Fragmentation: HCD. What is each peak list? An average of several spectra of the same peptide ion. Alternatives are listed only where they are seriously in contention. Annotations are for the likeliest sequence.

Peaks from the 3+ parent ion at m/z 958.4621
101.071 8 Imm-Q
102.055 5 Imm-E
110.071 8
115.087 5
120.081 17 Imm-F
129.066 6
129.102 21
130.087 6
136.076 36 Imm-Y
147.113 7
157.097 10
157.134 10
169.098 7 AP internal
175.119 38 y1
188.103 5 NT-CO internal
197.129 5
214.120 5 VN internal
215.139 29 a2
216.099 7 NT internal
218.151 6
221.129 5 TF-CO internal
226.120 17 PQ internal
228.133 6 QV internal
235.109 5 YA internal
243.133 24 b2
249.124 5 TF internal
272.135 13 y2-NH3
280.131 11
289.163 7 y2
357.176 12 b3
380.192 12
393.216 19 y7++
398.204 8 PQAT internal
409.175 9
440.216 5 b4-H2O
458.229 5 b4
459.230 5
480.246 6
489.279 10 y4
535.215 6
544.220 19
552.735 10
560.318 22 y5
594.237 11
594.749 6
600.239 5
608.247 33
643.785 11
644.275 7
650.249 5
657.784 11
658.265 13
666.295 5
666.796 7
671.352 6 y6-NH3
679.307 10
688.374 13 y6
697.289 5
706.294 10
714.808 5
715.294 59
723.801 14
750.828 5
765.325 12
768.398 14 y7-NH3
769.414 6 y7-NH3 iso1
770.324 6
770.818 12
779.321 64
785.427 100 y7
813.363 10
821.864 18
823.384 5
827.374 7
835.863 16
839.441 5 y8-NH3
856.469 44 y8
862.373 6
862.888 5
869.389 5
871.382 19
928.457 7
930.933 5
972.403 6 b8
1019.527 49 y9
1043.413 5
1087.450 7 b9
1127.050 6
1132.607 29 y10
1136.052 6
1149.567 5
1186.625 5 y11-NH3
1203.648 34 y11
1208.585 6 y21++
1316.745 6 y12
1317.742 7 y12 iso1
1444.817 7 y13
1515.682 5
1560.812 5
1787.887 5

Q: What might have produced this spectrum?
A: IENTFLSEDQVDQLALYAPQATVNR + a potassium ion in place of a proton (+37.956 Da) (site open)
Confidence: 99%